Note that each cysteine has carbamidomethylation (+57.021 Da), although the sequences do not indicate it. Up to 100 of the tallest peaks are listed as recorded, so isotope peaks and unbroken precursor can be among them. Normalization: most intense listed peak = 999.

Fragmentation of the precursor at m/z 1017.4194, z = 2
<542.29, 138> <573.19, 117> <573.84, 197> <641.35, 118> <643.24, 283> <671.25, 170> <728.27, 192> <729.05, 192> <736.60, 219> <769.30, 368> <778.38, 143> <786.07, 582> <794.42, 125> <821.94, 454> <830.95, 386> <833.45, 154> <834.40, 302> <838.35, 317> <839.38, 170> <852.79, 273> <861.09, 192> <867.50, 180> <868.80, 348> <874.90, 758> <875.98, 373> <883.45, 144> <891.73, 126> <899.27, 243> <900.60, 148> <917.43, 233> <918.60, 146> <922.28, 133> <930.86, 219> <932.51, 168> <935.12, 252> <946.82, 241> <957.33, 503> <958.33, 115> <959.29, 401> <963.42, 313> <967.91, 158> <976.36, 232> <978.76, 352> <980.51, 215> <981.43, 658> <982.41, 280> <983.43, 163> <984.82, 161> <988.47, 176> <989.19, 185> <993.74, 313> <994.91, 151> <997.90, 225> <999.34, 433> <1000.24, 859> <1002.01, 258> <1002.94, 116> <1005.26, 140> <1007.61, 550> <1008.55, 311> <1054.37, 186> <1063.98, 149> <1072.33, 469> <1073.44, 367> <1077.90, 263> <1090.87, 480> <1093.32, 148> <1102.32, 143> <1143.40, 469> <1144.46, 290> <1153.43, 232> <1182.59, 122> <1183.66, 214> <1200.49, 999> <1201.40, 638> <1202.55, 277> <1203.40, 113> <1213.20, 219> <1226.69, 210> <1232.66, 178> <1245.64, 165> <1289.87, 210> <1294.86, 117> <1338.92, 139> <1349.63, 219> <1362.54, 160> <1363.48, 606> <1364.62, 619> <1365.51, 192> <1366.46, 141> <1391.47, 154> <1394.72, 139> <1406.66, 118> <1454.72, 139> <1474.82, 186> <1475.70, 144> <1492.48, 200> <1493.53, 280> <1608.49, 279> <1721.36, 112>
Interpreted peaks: 957.33 (y7+), 1072.33 (y8+), 1143.40 (y9+), 1200.49 (y10+), 1363.48 (y11+), 1492.48 (y12+), 967.91 (y16++), 542.29 (b5+), 671.25 (b6+), 834.40 (b7+), 1054.37 (y8-H2O+), 643.24 (a6+), 958.33 (y7+ isotope), 1073.44 (y8+ isotope), 1144.46 (y9+ isotope), 1201.40 (y10+ isotope), 1364.62 (y11+ isotope)
Peptide candidates: {"VVDLDEYGADDDEYEMR": 0.99}
Modified residues: none
Monoisotopic mass: 2032.8208 Da
Mass error: +1.7 ppm
Explained intensity: 25%
Bonds covered: 7 of 16
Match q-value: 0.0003
Protein match: NADPH--cytochrome P450 reductase (KP509_14G071500, A0A8T2T936)
Position in protein: 104-120
Precursor neutral mass: 2032.824 Da
Order taken from the database: V2-D5, D11-R17

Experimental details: Sample origin: Ceratopteris richardii. Frozen fronds powdered, extracted in Tris/NaCl/NP40 buffer, fractionated by SEC (BioSep SEC-s4000), SP3 bead digestion with trypsin, C18 desalting, Orbitrap Fusion data-dependent CID, 75 min gradient. Sample conditions: run type: fraction series; material: frond extract; extract: native extract, size exclusion chromatography. Enzymatic digestion was performed using trypsin. Acquired on Orbitrap Fusion. Fragment masses are of low resolution, good to about 0.5 m/z.